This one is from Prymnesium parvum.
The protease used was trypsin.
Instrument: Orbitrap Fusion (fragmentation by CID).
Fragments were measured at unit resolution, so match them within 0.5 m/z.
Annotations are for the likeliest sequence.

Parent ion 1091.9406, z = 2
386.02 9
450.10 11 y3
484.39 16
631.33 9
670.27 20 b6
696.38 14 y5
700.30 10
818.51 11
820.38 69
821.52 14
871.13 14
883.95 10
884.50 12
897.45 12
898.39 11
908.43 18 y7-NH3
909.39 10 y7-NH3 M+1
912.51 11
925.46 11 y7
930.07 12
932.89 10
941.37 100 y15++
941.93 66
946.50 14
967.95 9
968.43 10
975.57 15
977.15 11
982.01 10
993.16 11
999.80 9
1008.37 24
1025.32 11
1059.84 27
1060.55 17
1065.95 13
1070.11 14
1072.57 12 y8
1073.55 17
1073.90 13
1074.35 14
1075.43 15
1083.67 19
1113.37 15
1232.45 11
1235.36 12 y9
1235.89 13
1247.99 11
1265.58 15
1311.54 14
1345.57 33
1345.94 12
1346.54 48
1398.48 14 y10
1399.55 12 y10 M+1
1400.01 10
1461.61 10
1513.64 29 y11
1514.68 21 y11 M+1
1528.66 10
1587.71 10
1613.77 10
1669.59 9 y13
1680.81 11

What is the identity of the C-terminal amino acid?
R, arginine.

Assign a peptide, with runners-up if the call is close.
WDPDGVDYYM[Oxidation]NDVFM[Oxidation]QR
Estimated confidence: very strong

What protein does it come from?
GH16 domain-containing protein (AB1Y20_003071, A0AB34JCJ9), residues 487 to 503.